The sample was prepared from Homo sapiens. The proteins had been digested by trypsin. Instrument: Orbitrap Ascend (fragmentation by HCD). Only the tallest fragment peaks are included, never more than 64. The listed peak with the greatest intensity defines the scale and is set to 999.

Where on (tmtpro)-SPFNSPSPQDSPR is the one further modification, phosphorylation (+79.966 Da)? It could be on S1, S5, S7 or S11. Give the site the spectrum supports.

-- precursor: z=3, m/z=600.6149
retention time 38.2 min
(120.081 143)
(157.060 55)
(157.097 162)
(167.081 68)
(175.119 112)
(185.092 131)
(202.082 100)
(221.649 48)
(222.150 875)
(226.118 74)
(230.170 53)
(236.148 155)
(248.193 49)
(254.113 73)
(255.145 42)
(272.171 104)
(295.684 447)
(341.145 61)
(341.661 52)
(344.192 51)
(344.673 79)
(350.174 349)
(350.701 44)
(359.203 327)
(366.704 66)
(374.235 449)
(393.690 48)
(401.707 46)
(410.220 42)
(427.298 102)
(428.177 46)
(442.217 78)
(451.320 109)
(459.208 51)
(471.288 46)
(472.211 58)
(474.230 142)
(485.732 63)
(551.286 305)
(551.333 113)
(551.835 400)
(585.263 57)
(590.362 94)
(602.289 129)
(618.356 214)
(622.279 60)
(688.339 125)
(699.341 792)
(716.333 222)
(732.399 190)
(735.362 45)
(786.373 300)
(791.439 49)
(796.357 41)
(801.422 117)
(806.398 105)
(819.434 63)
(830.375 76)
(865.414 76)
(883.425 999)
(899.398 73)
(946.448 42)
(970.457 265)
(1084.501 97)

So it is S1: (tmtpro)-S(ph)PFNSPSPQDSPR. b3 at 716.333, y9 at 970.457 and y10 at 1084.501 can be explained by S1 but not by S5. On the basis of y7 at 786.373, y8 at 883.425 and y9 at 970.457, the site that fits is S1, not S7. y6^2+ at 350.174, y6 at 699.341 and y8 at 883.425 will fit S1 but will not fit S11.

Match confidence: firm, 99%
Fragment matches: imm(F) at 120.081, internal SP-CO at 157.097, internal SP-H2O at 167.081, y1 at 175.119, internal SP at 185.092, internal NS at 202.082, internal PQ at 226.118, y2-NH3 at 255.145, y2 at 272.171, internal PQD at 341.145, y6-NH3^2+ at 341.661, y6^2+ at 350.174, y3 at 359.203, y7^2+ at 393.690, internal SPQD at 428.177, y8^2+ at 442.217, b2-H3PO4 at 471.288, b1 at 472.211, y4 at 474.230, y9^2+ at 485.732, y5-NH3 at 585.263, y5 at 602.289, b3-H3PO4 at 618.356, a3 at 688.339, y6 at 699.341, b3 at 716.333, b4-H3PO4 at 732.399, y7 at 786.373, b5-H3PO4 at 819.434, b4 at 830.375, y8-H2O at 865.414, y8 at 883.425, b5-H2O at 899.398, y9 at 970.457, y10 at 1084.501